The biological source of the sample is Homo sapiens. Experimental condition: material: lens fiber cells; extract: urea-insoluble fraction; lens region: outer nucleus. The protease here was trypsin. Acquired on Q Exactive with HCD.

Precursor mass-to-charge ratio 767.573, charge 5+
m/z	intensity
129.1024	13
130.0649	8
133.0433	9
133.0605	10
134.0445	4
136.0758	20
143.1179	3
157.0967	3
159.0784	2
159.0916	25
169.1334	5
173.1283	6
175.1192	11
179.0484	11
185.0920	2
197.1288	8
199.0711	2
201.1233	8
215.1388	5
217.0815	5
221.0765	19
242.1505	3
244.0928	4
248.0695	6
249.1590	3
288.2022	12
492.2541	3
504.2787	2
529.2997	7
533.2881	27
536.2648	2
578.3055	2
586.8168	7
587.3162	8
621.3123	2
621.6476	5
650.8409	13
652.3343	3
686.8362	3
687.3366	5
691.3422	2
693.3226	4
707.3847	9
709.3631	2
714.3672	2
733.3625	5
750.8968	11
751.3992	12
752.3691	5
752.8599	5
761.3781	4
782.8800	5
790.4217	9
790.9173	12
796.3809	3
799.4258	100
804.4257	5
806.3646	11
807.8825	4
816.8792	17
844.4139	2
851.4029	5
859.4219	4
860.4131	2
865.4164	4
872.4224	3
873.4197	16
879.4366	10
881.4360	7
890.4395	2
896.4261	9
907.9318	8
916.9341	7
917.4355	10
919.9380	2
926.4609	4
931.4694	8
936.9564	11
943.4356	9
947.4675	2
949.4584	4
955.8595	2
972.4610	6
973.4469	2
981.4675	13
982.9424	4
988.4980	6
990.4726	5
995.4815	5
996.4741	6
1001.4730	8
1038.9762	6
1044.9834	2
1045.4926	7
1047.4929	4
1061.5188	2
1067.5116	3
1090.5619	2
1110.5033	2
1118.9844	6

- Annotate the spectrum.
  y1 175.12, y2 288.20, y4 504.28, y8++ 529.30, y9++ 586.82, y10++ 650.84, y11++ 707.38, y12++ 750.90, y13++ 799.43, y13+++ 533.29, y14++ 879.44, y15++ 936.96, y16++ 1001.47, y17++ 1044.98, b5 691.34, b6 806.36, b7 943.44, b8++ 536.26, b10++ 621.31, b11++ 686.84, b12++ 752.37, b13++ 816.88, b14++ 873.42, b15++ 916.93, b16++ 981.47, b17++ 1038.98, b18++ 1118.98, y9-NH3++ 578.31, y13-H2O++ 790.42, y13-NH3++ 790.92, b13-H2O++ 807.88, b15-H2O++ 907.93, b16-H2O++ 972.46, a2 249.16, PS-CO internal 157.10, LS-CO internal 173.13, PS internal 185.09, SE-H2O internal 199.07, LS internal 201.12, SE internal 217.08, IQ internal 242.15, QD internal 244.09, imm. C(cam) 133.04, imm. Y 136.08, y9++ isotope 587.32, y12++ isotope 751.40, b15++ isotope 917.44

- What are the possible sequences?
  LYEREDHKGLMMELSEDC[Carbamidomethyl]PSIQDRFHLSEIR (0.99)